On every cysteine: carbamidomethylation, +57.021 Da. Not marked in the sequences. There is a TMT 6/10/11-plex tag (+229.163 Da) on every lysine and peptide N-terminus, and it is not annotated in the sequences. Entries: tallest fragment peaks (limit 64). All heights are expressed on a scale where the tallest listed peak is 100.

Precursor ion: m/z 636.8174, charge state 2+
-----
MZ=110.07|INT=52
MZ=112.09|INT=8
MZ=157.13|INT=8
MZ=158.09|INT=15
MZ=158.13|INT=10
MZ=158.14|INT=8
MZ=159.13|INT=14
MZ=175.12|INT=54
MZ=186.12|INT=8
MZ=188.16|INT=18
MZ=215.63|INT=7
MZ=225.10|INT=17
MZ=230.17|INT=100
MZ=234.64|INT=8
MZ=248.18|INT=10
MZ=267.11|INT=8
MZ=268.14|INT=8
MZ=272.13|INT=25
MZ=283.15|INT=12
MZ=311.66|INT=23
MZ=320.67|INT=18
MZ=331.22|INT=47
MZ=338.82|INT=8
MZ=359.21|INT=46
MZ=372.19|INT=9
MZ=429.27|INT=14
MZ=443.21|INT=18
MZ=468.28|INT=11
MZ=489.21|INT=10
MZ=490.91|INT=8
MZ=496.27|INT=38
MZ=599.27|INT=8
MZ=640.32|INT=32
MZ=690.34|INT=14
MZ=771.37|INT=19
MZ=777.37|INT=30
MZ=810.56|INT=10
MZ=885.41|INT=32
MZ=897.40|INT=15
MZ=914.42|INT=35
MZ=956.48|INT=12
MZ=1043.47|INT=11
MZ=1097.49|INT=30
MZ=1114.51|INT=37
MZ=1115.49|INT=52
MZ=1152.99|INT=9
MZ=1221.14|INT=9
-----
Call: EHSGMNVNR
P(correct): 0.99
Modifications: only the fixed ones
Elemental formula: C48[13C]4H86N17[15N]O17S
Calculated monoisotopic mass: 1271.6244 Da
Mass error: -3.2 ppm
Bonds covered: 7 of 8
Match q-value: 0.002
From protein: RNA-binding protein 6 (RBM6, P78332)
Neutral mass: 1271.620 Da
Order not fixed by the main ion series: V7-N8
Interpreted peaks:
| m/z | ion |
|---|---|
| 230.17 | tag ion |
| 175.12 | y1 |
| 110.07 | imm H |
| 331.22 | a1 |
| 359.21 | b1 |
| 496.27 | b2 |
| 914.42 | y8 |
| 640.32 | b4 |
| 885.41 | b6 |
| 777.37 | y7 |
| 272.13 | y2-NH3 |
| 311.66 | b4-H2O²⁺ |
| 771.37 | b5 |
| 443.21 | b6²⁺ |
| 320.67 | b4²⁺ |
| 225.10 | HS internal |
| 897.40 | y8-NH3 |
| 158.09 | y1-NH3 |
| 690.34 | y6 |
| 468.28 | a2 |
| 112.09 | imm R-NH3 |

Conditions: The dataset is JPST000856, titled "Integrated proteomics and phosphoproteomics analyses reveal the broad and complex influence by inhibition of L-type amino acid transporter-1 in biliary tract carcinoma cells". Taxon: Homo sapiens. Digest: trypsin. Spectrometer: Q Exactive.